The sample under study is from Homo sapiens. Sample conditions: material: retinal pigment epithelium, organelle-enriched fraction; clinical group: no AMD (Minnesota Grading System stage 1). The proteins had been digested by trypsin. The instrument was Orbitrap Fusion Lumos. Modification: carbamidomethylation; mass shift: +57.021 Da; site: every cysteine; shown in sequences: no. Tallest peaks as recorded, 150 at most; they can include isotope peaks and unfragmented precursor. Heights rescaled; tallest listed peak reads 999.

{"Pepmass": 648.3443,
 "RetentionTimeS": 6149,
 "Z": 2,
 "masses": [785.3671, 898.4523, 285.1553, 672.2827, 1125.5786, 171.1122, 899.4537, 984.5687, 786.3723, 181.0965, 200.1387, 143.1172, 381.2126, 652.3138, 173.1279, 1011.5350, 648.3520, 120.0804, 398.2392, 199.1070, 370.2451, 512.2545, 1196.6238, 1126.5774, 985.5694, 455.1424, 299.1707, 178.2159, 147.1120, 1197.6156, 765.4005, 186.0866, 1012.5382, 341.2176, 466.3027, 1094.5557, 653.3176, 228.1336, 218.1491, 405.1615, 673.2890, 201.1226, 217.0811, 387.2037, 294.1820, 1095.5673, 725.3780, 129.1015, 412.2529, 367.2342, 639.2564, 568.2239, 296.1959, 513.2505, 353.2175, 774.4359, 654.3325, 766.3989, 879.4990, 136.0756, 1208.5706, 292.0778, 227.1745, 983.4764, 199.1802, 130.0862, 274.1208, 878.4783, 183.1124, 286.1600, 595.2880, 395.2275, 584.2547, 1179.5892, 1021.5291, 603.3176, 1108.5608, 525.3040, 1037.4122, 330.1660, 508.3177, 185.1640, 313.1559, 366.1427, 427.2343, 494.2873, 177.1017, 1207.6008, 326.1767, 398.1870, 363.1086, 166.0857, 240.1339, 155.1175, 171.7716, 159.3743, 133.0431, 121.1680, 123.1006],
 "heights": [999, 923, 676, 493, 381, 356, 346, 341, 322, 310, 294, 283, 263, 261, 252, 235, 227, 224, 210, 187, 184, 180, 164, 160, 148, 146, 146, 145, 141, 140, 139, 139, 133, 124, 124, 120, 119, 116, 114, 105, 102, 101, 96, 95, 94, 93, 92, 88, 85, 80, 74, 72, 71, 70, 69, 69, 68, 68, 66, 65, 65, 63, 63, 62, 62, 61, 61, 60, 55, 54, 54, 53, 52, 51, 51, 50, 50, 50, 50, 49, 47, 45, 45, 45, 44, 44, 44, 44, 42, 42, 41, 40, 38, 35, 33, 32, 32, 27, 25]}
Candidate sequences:
  VANLLLCMYAK (0.99)
Modifications: only the fixed ones
Theoretical neutral mass: 1294.6778 Da
Precursor mass error: -2.9 ppm
Observed mass: 1294.674 Da
Explained peaks:
y1-H2O: 129.1015
y1-NH3: 130.0862
imm(C(cam)): 133.0431
imm(Y): 136.0756
a2: 143.1172
y1: 147.1120
b2: 171.1122
int. AN: 186.0866
int. LL-CO: 199.1802
y2-H2O: 200.1387
y2-NH3: 201.1226
y2: 218.1491
int. LL: 227.1745
int. NL: 228.1336
int. LC: 274.1208
b3: 285.1553
b3 13C: 286.1600
int. CM: 292.0778
int. ANL: 299.1707
int. NLL: 341.2176
a4: 370.2451
y3: 381.2126
int. LLC: 387.2037
b4: 398.2392
int. LCM: 405.1615
int. ANLL: 412.2529
int. CMY: 455.1424
y4: 512.2545
int. LCMY: 568.2239
y5: 672.2827
y5 13C: 673.2890
y6: 785.3671
y6 13C: 786.3723
y7: 898.4523
y7 13C: 899.4537
y8: 1011.5350
y8 13C: 1012.5382
y9-NH3: 1108.5608
y9: 1125.5786
y9 13C: 1126.5774
y10-NH3: 1179.5892
y10: 1196.6238